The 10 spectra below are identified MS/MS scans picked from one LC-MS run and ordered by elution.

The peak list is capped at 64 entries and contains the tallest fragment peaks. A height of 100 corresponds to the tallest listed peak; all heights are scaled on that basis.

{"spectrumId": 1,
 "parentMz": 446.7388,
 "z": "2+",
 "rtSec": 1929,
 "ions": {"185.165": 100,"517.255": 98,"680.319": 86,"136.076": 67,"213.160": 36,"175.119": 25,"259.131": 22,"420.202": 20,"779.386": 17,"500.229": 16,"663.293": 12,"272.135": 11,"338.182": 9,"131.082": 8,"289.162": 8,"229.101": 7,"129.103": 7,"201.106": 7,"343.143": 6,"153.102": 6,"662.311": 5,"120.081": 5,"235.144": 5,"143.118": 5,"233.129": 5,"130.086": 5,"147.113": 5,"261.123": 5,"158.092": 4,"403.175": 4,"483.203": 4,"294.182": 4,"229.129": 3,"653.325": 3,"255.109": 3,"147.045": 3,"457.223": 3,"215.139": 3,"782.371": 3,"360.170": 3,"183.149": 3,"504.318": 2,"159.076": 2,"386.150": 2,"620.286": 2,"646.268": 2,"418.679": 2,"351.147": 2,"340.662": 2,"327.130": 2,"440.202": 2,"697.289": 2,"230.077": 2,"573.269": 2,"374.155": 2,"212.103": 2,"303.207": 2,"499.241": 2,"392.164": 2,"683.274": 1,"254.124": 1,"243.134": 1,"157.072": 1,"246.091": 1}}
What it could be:
  IVYPMNR, probability 99%
Precursor mass error: -0.7 ppm
Matched intensity: 81%
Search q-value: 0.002
Order taken from the database: none
Matched peaks:
136.076: immonium Y
158.092: y1-NH3
175.119: y1
185.165: a2
201.106: internal PM-CO
213.160: b2
229.101: internal PM
233.129: internal YP-CO
246.091: internal MN
259.131: y4++
261.123: internal YP
272.135: y2-NH3
289.162: y2
340.662: y5++
343.143: internal PMN
392.164: internal YPM
403.175: y3-NH3
420.202: y3
499.241: y4-H2O
500.229: y4-NH3
517.255: y4
663.293: y5-NH3
680.319: y5
779.386: y6

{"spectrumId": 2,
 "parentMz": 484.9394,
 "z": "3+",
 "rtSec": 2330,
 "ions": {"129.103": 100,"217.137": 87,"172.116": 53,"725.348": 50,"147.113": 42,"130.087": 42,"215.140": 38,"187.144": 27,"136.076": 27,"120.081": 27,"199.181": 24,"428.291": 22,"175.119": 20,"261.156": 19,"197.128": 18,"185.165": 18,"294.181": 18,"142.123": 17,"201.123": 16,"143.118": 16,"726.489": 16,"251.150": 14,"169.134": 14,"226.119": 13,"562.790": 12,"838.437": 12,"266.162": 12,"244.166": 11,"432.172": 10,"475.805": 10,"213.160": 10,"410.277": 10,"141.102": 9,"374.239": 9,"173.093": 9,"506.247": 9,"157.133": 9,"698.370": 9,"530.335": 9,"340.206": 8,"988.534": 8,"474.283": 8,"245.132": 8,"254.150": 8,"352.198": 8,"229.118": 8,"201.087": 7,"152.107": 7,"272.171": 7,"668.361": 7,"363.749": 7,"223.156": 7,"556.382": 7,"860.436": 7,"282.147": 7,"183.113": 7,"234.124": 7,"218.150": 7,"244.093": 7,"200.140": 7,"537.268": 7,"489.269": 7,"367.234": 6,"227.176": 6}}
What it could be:
  LTLHKEELDINK, probability 99%
Precursor mass error: -1.4 ppm
Matched intensity: 30%
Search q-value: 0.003
Order taken from the database: L1-T2, L3-H4, E6-L8
Matched peaks:
129.103: y1-H2O
130.087: y1-NH3
147.113: y1
187.144: a2
197.128: b2-H2O
215.140: b2
261.156: y2
352.198: internal TLH
374.239: y3
489.269: y4
860.436: y7
988.534: y8

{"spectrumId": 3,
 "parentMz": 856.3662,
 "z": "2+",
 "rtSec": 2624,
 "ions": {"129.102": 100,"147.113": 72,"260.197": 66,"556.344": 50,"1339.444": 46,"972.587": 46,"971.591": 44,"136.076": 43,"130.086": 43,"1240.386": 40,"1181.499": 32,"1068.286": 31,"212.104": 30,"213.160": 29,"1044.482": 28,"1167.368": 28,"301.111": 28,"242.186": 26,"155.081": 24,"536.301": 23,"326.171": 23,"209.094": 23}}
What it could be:
  ATGYC(cam)DHC(cam)C(cam)DVILK, probability 90%
Precursor mass error: +0.8 ppm
Matched intensity: 63%
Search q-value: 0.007
Order taken from the database: A1-D6, H7-D10
Matched peaks:
129.102: y1-H2O
130.086: y1-NH3
136.076: immonium Y
147.113: y1
155.081: b2-H2O
212.104: b3-H2O
213.160: internal VI
242.186: y2-H2O
260.197: y2
1044.482: y8
1240.386: b10
1339.444: b11

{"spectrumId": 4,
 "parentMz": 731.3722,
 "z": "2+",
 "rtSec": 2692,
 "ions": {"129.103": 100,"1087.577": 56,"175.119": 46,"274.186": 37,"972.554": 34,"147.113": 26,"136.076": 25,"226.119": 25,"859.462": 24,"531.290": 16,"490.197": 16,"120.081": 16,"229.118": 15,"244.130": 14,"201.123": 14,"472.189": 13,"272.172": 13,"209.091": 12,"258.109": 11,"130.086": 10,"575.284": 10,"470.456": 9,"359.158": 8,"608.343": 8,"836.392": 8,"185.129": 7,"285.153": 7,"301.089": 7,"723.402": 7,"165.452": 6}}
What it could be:
  MDKDLQSIQEVR, probability 99%
Precursor mass error: +0.4 ppm
Matched intensity: 52%
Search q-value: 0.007
Order taken from the database: M1-D2, Q6-I8, Q9-E10
Matched peaks:
175.119: y1
201.123: internal SI
229.118: internal DL
244.130: internal DK
258.109: internal QE
274.186: y2
359.158: internal DKD
472.189: b4-H2O
490.197: b4
531.290: y4
608.343: y10++
859.462: y7
972.554: y8
1087.577: y9

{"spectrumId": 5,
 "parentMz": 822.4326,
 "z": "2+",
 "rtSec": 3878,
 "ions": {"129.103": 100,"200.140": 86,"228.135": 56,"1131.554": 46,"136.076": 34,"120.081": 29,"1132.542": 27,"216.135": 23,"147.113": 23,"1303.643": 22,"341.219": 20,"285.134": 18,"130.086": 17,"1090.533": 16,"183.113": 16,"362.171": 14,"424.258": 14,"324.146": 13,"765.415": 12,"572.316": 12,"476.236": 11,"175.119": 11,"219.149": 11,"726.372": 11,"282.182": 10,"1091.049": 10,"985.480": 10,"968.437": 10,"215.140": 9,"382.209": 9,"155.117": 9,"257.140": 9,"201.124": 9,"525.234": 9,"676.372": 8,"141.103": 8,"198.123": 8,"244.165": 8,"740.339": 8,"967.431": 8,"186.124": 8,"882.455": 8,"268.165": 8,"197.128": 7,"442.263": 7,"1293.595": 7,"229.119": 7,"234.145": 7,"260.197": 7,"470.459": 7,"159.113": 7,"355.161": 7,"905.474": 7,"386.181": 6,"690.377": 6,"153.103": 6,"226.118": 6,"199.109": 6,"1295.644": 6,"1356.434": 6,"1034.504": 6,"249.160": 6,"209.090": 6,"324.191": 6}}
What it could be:
  NLITAPENTTIEEAK, probability 90%
Precursor mass error: +5.6 ppm
Matched intensity: 47%
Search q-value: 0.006
Order taken from the database: E7-T9, T10-I11, E12-A14
Matched peaks:
129.103: y1-H2O
130.086: y1-NH3
147.113: y1
200.140: a2
201.124: y2-NH3
228.135: b2
324.191: b3-NH3
341.219: b3
424.258: b4-H2O
442.263: b4
476.236: y4
690.377: y6
765.415: y14++
1034.504: y9
1131.554: y10
1303.643: y12

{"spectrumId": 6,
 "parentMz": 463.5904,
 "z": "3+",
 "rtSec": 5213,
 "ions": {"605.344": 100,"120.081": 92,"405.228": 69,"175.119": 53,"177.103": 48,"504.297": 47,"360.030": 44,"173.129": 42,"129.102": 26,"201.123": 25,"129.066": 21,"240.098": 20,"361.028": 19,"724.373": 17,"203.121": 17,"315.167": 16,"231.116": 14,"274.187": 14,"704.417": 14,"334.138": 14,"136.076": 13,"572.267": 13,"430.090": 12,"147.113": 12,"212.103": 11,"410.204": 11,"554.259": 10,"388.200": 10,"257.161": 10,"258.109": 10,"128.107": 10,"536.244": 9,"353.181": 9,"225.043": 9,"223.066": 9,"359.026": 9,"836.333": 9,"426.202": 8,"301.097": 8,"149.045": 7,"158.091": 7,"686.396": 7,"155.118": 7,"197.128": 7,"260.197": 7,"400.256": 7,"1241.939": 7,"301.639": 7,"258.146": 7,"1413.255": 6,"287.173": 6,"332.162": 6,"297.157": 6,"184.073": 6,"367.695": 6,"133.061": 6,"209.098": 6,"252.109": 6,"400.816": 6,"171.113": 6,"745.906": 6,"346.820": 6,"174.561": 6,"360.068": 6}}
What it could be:
  EQIGSGLVTVMVR, probability 99%
Precursor mass error: +0.0 ppm
Matched intensity: 41%
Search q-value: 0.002
Order taken from the database: E1-Q2, I3-G6
Matched peaks:
158.091: y1-NH3
175.119: y1
240.098: b2-H2O
257.161: y2-NH3
258.109: b2
258.146: internal IGS
274.187: y2
315.167: internal IGSG
332.162: internal TVM
353.181: b3-H2O
388.200: y3-NH3
405.228: y3
410.204: b4-H2O
504.297: y4
554.259: b6-H2O
572.267: b6
605.344: y5
686.396: y6-H2O
704.417: y6

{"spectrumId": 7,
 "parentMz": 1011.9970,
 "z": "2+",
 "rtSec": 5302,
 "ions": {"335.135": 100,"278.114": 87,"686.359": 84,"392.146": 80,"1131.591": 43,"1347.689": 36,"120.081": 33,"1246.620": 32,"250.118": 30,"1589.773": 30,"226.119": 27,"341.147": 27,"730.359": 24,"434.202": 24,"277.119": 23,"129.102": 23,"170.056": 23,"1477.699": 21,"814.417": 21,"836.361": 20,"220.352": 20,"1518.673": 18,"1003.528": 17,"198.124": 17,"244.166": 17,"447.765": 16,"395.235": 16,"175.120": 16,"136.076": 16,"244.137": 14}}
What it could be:
  NYGVIETNGFIQPSNVDR, probability 90%
Precursor mass error: -0.6 ppm
Matched intensity: 47%
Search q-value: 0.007
Order taken from the database: N1-Y2, I5-E6, N8-D17
Matched peaks:
120.081: immonium F
136.076: immonium Y
175.120: y1
198.124: internal QP-CO
226.119: internal QP
250.118: a2
278.114: b2
335.135: b3
434.202: b4
1246.620: y11
1347.689: y12
1589.773: y14

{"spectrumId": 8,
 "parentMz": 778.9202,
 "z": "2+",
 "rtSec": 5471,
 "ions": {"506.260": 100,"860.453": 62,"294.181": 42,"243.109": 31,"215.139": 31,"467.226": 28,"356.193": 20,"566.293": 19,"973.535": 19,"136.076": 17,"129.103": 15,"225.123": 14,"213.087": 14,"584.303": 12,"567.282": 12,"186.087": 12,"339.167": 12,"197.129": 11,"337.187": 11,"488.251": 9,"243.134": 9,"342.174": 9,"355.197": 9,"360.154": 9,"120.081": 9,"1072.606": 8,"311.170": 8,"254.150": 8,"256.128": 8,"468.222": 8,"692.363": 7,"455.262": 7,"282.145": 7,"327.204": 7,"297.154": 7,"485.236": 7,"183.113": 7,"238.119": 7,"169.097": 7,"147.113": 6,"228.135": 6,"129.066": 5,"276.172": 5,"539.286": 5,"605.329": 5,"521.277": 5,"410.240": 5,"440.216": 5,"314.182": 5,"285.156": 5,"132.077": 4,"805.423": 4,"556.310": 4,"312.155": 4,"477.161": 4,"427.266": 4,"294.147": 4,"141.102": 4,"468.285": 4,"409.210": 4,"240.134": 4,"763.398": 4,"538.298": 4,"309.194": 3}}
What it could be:
  ELGGQVIPASVPDFK, probability 99%
Precursor mass error: +0.8 ppm
Matched intensity: 80%
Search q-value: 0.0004
Order taken from the database: E1-L2, G3-Q5
Matched peaks:
120.081: immonium F
129.103: y1-H2O
141.102: internal PA-CO
147.113: y1
169.097: internal PA
186.087: internal GQ
197.129: internal VP
213.087: internal PD
215.139: a2
225.123: b2-H2O
228.135: internal QV
238.119: internal PAS-H2O
243.109: internal GGQ
243.134: b2
256.128: internal PAS
276.172: y2-H2O
282.145: b3-H2O
285.156: internal GQV
294.181: y2
312.155: internal VPD
339.167: b4-H2O
355.197: internal PASV
356.193: internal LGGQ
360.154: internal PDF
409.210: y3
467.226: b5-H2O
485.236: b5
488.251: y4-H2O
506.260: y4
556.310: a6
566.293: b6-H2O
567.282: b6-NH3
584.303: b6
605.329: y5
692.363: y6
763.398: y7
860.453: y8
973.535: y9
1072.606: y10

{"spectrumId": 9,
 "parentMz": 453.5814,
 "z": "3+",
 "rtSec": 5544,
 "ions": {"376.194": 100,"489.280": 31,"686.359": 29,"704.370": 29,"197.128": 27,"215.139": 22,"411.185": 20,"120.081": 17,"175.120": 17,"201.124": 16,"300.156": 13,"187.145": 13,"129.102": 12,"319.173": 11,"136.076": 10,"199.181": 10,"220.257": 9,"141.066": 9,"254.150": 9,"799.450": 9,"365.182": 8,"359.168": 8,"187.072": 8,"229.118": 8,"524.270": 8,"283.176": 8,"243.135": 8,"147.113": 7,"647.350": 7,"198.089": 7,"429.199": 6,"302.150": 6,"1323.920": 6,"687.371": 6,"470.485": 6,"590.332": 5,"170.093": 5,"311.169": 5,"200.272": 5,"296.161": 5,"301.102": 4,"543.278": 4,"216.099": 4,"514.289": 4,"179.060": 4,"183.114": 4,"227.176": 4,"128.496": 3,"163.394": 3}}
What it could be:
  ELADLLGGTIGGSR, probability 99%
Precursor mass error: +1.6 ppm
Matched intensity: 67%
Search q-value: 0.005
Order taken from the database: E1-L2, A3-D4, G12-S13
Matched peaks:
175.120: y1
187.072: internal AD
198.089: internal GGT-H2O
199.181: internal LL-CO
201.124: internal DL-CO
215.139: a2
216.099: internal GGT
227.176: internal LL
229.118: internal DL
243.135: b2
296.161: b3-H2O
300.156: internal LAD
302.150: y3-NH3
319.173: y3
359.168: y4-NH3
376.194: y4
411.185: b4-H2O
429.199: b4
489.280: y5
524.270: b5-H2O
590.332: y6
647.350: y7
686.359: y8-H2O
704.370: y8
799.450: y9-H2O

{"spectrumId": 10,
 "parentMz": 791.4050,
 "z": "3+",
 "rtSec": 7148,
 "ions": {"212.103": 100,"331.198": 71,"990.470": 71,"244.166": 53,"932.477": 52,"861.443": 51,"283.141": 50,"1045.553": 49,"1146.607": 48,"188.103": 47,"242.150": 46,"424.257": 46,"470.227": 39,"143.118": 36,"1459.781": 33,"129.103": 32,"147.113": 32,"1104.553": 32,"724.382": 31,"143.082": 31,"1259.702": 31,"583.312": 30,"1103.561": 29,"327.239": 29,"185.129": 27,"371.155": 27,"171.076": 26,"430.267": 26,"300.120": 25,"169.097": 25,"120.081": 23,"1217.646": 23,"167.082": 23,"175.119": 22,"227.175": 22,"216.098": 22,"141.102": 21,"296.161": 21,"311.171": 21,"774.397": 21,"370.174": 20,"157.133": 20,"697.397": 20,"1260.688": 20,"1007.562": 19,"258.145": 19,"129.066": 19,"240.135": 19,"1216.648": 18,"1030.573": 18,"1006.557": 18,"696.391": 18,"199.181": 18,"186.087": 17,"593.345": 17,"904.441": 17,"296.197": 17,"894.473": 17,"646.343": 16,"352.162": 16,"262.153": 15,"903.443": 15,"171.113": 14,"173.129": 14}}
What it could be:
  NTPNASAASVAELTLAHMFAISR, probability 99%
Precursor mass error: -1.0 ppm
Matched intensity: 34%
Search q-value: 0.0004
Order taken from the database: N1-T2, P3-S6, A7-V10, A11-E12, F19-I21
Matched peaks:
120.081: immonium F
175.119: y1
188.103: a2
216.098: b2
240.135: internal ASV-H2O
258.145: internal ASV
262.153: y2
283.141: internal PNA
370.174: internal PNAS
593.345: y5
724.382: y6
861.443: y7
894.473: y17++
932.477: y8
990.470: b20-H2O++
1045.553: y9
1146.607: y10
1259.702: y11
1459.781: y13

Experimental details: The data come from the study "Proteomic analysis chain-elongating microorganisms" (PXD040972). Sample details: organism: Clostridium kluyveri-dominated enrichment culture; material: cell pellet; medium: mineral medium. The proteins had been digested by trypsin. Instrument and fragmentation method: Q Exactive, HCD.